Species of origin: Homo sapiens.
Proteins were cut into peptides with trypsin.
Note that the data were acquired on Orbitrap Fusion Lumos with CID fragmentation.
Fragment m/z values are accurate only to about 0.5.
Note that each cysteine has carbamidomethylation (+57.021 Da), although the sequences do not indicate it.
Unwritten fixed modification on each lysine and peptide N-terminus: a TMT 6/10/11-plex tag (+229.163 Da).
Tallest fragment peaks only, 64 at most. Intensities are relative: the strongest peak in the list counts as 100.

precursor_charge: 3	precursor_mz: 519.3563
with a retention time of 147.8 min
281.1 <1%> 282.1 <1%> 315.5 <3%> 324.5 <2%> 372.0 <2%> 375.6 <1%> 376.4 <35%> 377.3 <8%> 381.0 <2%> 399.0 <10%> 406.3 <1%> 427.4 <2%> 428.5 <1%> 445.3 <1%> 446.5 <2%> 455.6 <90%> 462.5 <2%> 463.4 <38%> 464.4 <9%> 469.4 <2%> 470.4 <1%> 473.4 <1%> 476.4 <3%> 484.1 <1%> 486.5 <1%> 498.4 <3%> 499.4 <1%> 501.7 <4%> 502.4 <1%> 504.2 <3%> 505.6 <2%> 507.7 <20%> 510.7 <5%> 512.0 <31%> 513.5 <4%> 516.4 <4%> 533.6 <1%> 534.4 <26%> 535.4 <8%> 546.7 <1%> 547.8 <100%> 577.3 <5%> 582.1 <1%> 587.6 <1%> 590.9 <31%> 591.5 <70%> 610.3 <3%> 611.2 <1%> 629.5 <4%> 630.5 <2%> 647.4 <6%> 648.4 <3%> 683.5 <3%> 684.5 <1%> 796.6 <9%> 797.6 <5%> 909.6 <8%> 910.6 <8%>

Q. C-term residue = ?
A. Lysine, written K.

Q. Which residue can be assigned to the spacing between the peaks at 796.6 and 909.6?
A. Observed difference: 113.0. Matching residue: leucine or isoleucine (L/I). Residue mass: 113.1.

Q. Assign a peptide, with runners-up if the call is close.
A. IVLGAILLASK
Posterior probability: 99%
Alternatives: none found

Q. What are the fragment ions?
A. 547.8 [b9^2+], 455.6 [b7^2+], 463.4 [y2], 376.4 [y1], 590.9 [b10^2+], 512.0 [b8^2+], 534.4 [y3], 399.0 [b6^2+], 464.4 [y2 isotope], 796.6 [b6], 535.4 [y3 isotope], 377.3 [y1 isotope], 909.6 [b7], 647.4 [y4], 797.6 [b6 isotope], 516.4 [y3-H2O], 629.5 [y4-H2O], 648.4 [y4 isotope], 683.5 [b5], 381.0 [y5^2+], 684.5 [b5 isotope]

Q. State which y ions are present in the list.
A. y1, y2, y3, y4 and y5.

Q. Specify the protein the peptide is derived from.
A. Cyclin-Y (CCNY, Q8ND76), residues 215 to 225; it is shared, with other genes numbering 2.

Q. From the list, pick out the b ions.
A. b5, b6, b7, b8, b9 and b10.

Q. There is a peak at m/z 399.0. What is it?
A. m/z 399.0 corresponds to b6^2+, i.e. the first 6 residues (IVLGAI), charge 2+.